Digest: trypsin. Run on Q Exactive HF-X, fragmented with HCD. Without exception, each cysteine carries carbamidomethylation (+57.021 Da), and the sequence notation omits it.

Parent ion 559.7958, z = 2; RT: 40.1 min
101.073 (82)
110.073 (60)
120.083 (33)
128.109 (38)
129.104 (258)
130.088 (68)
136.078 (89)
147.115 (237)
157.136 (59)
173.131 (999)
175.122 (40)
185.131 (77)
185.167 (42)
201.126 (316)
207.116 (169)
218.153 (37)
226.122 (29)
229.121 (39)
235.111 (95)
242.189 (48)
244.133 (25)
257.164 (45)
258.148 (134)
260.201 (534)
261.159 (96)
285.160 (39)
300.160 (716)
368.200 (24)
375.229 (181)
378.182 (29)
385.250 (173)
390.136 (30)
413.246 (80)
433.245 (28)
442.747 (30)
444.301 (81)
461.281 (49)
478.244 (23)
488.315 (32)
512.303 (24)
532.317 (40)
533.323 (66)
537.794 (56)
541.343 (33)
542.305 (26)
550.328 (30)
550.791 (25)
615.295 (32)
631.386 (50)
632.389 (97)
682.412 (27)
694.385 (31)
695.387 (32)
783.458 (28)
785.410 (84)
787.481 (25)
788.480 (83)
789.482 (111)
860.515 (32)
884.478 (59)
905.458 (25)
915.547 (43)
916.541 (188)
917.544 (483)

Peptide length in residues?
It contains 10 residues.

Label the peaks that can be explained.
201.126 (y2-NH3), 129.104 (y1-H2O), 147.115 (y1), 207.116 (a2), 235.111 (b2), 785.410 (y7), 130.088 (y1-NH3), 110.073 (imm. H), 884.478 (y8), 218.153 (y2), 120.083 (imm. F), 615.295 (y5), 442.747 (y8 2+), 550.791 (p-H2O 2+), 478.244 (y4)

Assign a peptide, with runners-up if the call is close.
  SFVGLHMEAK, very high